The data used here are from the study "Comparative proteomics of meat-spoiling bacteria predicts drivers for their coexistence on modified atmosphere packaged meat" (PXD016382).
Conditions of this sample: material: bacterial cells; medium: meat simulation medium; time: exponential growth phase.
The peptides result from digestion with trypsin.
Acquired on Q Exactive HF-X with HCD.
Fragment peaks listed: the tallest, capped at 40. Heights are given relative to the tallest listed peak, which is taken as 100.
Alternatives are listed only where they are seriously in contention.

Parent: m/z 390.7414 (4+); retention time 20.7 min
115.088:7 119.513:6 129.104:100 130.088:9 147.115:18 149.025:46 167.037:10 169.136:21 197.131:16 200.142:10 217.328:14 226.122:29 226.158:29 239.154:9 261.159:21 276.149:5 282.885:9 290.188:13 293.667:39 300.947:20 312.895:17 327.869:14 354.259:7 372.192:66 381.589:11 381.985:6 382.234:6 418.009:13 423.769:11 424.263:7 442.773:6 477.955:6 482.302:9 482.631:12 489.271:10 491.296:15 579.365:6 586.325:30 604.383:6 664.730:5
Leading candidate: PQKPKPVAKPVENK
Match probability: 99%
Share of listed intensity explained: 67%; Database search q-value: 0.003; Source protein: Translation initiation factor IF-2 (infB, A0A9Q3SXT9); Position in protein: 156-169; Taxon: Leuconostoc gasicomitatum; Measured neutral mass: 1558.936 Da
Annotated peaks:
115.088 7 n/a
119.513 6 n/a
129.104 100 y1-H2O
130.088 9 y1-NH3
147.115 18 y1
149.025 46 n/a
167.037 10 n/a
169.136 21 internal PV-CO
197.131 16 internal PV
200.142 10 internal AK
217.328 14 n/a
226.122 29 b2
226.158 29 internal KP
239.154 9 n/a
261.159 21 y2
276.149 5 n/a
282.885 9 n/a
290.188 13 b5++
293.667 39 y5++
300.947 20 n/a
312.895 17 n/a
327.869 14 y9+++
354.259 7 n/a
372.192 66 y3-H2O
381.589 11 n/a
381.985 6 n/a
382.234 6 n/a
418.009 13 n/a
423.769 11 b8++
424.263 7 n/a
442.773 6 y8++
477.955 6 n/a
482.302 9 n/a
482.631 12 n/a
489.271 10 y4
491.296 15 y9++
579.365 6 b5
586.325 30 y5
604.383 6 n/a
664.730 5 n/a